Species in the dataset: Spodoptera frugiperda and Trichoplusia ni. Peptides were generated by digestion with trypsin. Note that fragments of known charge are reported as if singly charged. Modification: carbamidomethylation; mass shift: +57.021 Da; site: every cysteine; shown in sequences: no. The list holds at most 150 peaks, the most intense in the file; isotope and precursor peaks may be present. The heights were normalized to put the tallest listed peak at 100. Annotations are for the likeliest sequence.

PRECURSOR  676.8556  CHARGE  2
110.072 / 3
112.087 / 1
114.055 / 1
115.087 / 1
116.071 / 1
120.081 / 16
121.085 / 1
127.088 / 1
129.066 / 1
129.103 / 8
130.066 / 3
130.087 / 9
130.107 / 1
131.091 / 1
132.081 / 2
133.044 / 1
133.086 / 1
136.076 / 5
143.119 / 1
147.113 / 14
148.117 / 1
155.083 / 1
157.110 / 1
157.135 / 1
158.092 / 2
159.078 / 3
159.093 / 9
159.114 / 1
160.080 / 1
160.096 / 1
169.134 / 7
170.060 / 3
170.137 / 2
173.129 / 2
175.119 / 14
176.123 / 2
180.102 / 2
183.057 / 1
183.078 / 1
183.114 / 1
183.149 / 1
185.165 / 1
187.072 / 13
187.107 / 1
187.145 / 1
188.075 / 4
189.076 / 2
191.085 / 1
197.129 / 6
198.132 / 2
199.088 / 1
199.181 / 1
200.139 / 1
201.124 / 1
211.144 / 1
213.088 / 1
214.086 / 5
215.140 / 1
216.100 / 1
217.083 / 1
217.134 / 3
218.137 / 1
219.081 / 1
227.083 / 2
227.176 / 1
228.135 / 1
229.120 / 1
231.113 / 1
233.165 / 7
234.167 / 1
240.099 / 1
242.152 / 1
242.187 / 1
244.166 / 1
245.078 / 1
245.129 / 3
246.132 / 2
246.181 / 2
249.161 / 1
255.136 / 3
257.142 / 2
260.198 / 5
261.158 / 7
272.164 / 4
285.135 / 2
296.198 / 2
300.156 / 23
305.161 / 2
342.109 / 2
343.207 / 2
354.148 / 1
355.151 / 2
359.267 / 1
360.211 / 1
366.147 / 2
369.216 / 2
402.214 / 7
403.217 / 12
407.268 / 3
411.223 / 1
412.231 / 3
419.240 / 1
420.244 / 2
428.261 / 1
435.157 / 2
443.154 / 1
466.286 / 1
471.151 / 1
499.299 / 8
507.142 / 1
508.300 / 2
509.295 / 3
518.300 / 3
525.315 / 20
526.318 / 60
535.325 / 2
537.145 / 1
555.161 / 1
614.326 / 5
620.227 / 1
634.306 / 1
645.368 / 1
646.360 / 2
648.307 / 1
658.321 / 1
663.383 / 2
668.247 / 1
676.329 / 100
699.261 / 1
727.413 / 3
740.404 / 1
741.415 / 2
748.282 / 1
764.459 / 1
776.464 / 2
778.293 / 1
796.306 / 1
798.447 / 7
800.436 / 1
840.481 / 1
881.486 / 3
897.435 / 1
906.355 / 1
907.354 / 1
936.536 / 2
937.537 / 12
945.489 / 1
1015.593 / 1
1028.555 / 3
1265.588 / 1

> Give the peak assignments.
175.119 y1 +R; 343.207 y3 +AP; 499.299 y5 +GV; 614.326 y6 +D; 727.413 y7 +I; 798.447 y8 +A; 945.489 y9 +M(+15.99); 261.158 b2 +LF; 157.110 y1-H2O; 158.092 y1-NH3; 881.486 y9-CH4SO; 1028.555 y10-CH4SO; 233.165 a2; 112.087 imm R-NH3; 120.081 imm F; 121.085 imm F 13C; 176.123 y1 13C; 234.167 a2 13C

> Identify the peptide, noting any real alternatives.
LFFM(+15.99)AIDGVAPR 99%

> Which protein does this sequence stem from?
5'-3' exoribonuclease 1 (LOC118281725, A0A9R0F1X0, Spodoptera frugiperda), residues 80 to 91 (shared; other genes: 2).

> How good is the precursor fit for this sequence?
Expected m/z 676.8552; deviation +0.6 ppm.